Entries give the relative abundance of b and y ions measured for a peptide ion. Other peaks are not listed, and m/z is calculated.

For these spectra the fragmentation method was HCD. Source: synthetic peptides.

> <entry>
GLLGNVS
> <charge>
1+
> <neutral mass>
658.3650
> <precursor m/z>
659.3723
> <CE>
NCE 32
m/z (Th)|Rel. Int. (%)|Ion
171.113|100|b2
205.118|19|y2
319.161|33|y3
341.218|30|b4
455.261|7|b5
489.267|5|y5
//

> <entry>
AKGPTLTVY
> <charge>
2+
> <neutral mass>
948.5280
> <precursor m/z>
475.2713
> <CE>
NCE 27
m/z (Th)|Rel. Int. (%)|Ion
182.081|100|y1
200.139|6|b2
281.150|20|y2
335.200|6|b7²⁺
382.197|2|y3
384.734|2|b8²⁺
455.261|3|b5
568.345|19|b6
669.393|46|b7
768.461|70|b8
878.498|2|y8
//

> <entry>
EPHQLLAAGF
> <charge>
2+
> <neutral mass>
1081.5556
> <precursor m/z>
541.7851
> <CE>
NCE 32
m/z (Th)|Rel. Int. (%)|Ion
166.086|100|y1
223.108|87|y2
294.145|9|y3
359.698|2|b6²⁺
364.162|4|b3
365.182|3|y4
395.216|3|b7²⁺
477.264|2|y9²⁺
492.220|6|b4
605.304|13|b5
718.388|15|b6
789.425|22|b7
860.462|12|b8
917.484|10|b9
//

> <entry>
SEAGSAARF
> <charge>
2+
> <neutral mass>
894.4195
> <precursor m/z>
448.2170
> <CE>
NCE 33
m/z (Th)|Rel. Int. (%)|Ion
217.082|60|b2
276.150|1|y5²⁺
288.119|4|b3
322.187|2|y2
393.224|8|y3
464.262|13|y4
551.294|14|y5
608.315|53|y6
679.352|100|y7
808.395|2|y8
//

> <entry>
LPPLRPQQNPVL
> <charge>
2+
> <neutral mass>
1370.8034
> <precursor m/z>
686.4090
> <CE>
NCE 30
m/z (Th)|Rel. Int. (%)|Ion
132.102|38|y1
211.144|50|b2
231.170|9|y2
328.223|40|y3
522.801|52|b9²⁺
571.327|38|b10²⁺
577.382|12|b5
581.341|8|y10²⁺
620.862|24|b11²⁺
629.867|90|y11²⁺
802.493|8|b7
930.552|8|b8
1044.595|58|b9
1161.674|100|y10
//

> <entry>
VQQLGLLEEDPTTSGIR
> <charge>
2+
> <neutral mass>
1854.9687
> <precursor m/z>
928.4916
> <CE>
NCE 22
m/z (Th)|Rel. Int. (%)|Ion
175.119|10|y1
228.134|27|b2
288.203|2|y2
345.224|13|y3
356.193|58|b3
432.257|12|y4
469.277|40|b4
526.298|18|b5
533.304|6|y5
609.304|1|y11²⁺
634.352|2|y6
639.382|58|b6
731.405|65|y7
750.899|4|y14²⁺
752.466|53|b7
814.928|76|y15²⁺
846.432|47|y8
878.957|10|y16²⁺
881.509|28|b8
975.474|59|y9
1010.552|23|b9
1104.517|100|y10
1125.579|26|b10
1217.601|85|y11
1222.631|1|b11
1323.679|1|b12
1330.685|20|y12
1387.706|71|y13
1424.727|3|b13
1500.790|30|y14
1511.759|3|b14
1628.849|14|y15
1681.864|4|b16
//

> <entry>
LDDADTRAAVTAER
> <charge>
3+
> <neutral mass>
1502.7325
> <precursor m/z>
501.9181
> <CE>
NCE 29
m/z (Th)|Rel. Int. (%)|Ion
175.119|9|y1
229.118|17|b2
344.145|6|b3
375.199|2|y3
437.249|1|y8²⁺
476.246|7|y4
487.773|55|y9²⁺
545.286|14|y10²⁺
575.315|3|y5
580.805|25|y11²⁺
638.318|88|y12²⁺
646.352|1|y6
695.831|100|y13²⁺
717.389|2|y7
929.432|1|b9
//

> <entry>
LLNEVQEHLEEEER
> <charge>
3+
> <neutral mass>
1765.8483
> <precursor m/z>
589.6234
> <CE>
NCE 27
m/z (Th)|Rel. Int. (%)|Ion
175.119|1|y1
227.175|15|b2
304.162|3|y2
341.218|2|b3
433.204|1|y3
471.220|2|y7²⁺
535.741|1|y8²⁺
562.247|2|y4
599.770|5|y9²⁺
649.305|16|y10²⁺
691.289|3|y5
713.826|12|y11²⁺
770.847|100|y12²⁺
804.373|3|y6
827.389|19|y13²⁺
941.432|4|y7
1070.475|3|y8
1198.533|3|y9
//

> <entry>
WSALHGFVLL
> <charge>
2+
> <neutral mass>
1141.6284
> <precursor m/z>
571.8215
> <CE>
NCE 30
m/z (Th)|Rel. Int. (%)|Ion
132.102|39|y1
245.186|58|y2
274.119|7|b2
345.156|3|b3
400.198|10|b7²⁺
449.732|9|b8²⁺
458.240|2|b4
506.274|2|b9²⁺
595.299|14|b5
652.320|9|b6
685.403|4|y6
798.487|2|y7
799.389|37|b7
869.524|7|y8
898.457|100|b8
956.556|12|y9
1011.541|29|b9
//

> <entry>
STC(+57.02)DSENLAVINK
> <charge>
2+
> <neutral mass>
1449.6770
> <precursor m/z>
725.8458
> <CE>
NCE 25
m/z (Th)|Rel. Int. (%)|Ion
147.113|10|y1
189.087|16|b2
261.156|55|y2
349.118|7|b3
374.240|83|y3
464.145|12|b4
473.308|38|y4
544.345|37|y5
551.177|6|b5
631.806|100|y11²⁺
657.429|13|y6
680.219|4|b6
682.330|13|y12²⁺
771.472|25|y7
794.262|4|b7
900.515|23|y8
907.346|13|b8
978.383|13|b9
987.547|36|y9
1077.452|25|b10
1102.574|51|y10
1190.536|10|b11
1262.604|34|y11
1304.579|2|b12
//

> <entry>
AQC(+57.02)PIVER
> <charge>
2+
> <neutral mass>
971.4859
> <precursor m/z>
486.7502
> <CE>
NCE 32
m/z (Th)|Rel. Int. (%)|Ion
175.119|9|y1
200.103|42|b2
304.162|4|y2
307.187|5|y5²⁺
360.134|16|b3
387.202|6|y6²⁺
403.230|8|y3
516.314|6|y4
613.367|100|y5
773.397|52|y6
//

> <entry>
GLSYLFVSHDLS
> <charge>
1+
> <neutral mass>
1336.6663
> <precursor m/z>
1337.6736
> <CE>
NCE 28
m/z (Th)|Rel. Int. (%)|Ion
471.220|63|y4
534.292|13|b5
558.252|86|y5
657.320|32|y6
681.361|24|b6
780.429|17|b7
804.389|34|y7
867.461|10|b8
917.473|21|y8
1004.520|25|b9
1080.536|5|y9
1119.547|100|b10
1167.568|12|y10
1232.631|72|b11
//